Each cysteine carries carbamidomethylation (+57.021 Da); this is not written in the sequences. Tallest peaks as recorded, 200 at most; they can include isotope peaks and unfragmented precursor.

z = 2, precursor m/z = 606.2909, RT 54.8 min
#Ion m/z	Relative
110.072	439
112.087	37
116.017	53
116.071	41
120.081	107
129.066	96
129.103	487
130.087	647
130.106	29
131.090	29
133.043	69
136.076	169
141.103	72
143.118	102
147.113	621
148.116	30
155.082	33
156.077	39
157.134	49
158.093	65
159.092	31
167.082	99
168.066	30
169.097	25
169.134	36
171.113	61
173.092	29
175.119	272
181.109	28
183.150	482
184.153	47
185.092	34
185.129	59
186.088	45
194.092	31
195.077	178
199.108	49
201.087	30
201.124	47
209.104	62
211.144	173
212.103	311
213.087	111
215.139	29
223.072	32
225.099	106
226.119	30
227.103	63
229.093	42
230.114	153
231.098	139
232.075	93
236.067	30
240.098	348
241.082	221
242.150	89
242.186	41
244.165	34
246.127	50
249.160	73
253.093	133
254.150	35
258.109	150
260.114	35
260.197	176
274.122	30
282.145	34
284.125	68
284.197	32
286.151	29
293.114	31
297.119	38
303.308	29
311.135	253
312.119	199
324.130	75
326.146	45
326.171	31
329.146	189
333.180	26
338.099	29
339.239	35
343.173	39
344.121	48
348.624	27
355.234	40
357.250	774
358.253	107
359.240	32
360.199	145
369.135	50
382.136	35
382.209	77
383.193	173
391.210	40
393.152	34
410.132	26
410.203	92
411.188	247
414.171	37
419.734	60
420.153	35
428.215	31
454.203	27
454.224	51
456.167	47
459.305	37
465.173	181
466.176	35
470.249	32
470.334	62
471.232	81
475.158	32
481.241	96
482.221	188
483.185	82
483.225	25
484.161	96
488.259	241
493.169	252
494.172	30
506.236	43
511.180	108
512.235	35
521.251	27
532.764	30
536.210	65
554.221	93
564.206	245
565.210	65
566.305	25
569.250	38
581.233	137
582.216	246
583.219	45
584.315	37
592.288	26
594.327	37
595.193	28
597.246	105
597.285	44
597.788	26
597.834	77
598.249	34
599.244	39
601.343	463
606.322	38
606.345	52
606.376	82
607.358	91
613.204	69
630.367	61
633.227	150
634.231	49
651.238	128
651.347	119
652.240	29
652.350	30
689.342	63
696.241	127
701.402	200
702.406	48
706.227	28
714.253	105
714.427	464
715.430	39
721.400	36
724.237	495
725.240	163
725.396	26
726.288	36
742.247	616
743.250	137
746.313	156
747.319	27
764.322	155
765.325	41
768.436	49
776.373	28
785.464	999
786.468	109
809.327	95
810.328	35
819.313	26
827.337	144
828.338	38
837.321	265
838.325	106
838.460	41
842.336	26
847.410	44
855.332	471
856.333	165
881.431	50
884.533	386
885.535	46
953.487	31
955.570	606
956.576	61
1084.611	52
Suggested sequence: EEDHACIPIK - confident, 99%
Modified residues: only the fixed ones
Matched intensity: 39%
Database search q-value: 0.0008
Protein: Elongation factor 2 (Eef2, P58252)
Position in protein: 562-571
Species: Mus musculus
Precursor neutral mass: 1210.567 Da
Cleavage: one end was not made by the enzyme
Stretches of unproven order: none
Ions assigned:
imm(H)	110.072
y1-H2O	129.103
y1-NH3	130.087
y1-H2O isotope	130.106
y1-NH3 isotope	131.090
imm(C(cam))	133.043
y1	147.113
y1 isotope	148.116
a2	231.098
b2-H2O	241.082
y2-H2O	242.186
y2	260.197
DHA internal	324.130
y3-H2O	339.239
y3	357.250
y3 isotope	358.253
HAC internal	369.135
EDH internal	382.136
y7^2+	419.734
y4	470.334
HACI internal	482.221
a4	483.185
HACI internal isotope	483.225
DHAC internal	484.161
b4-H2O	493.169
b4-H2O isotope	494.172
b4	511.180
y9-H2O^2+	532.764
a5	554.221
b5-H2O	564.206
b5-H2O isotope	565.210
b5	582.216
b5 isotope	583.219
prec-H2O^2+	597.285
prec-H2O^2+ isotope	597.788
y5	630.367
y6	701.402
y6 isotope	702.406
a6	714.253
b6-H2O	724.237
b6-H2O isotope	725.240
b6	742.247
b6 isotope	743.250
a7	827.337
a7 isotope	828.338
b7-H2O	837.321
b7-H2O isotope	838.325
y7	838.460
b7	855.332
b7 isotope	856.333
y8	953.487

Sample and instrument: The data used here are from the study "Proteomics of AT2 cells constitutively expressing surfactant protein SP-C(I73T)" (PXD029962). In terms of species, the sample is from Mus musculus. Sample details: strain: C57BL/6J; material: isolated lung alveolar type 2 cells; genotype: Sftpc I73T knock-in with Emc3 deletion in AT2 cells (I73T/CreERT;Emc3 flox/flox). Enzymatic digestion was performed using trypsin. Spectra were recorded on Q Exactive HF using HCD fragmentation.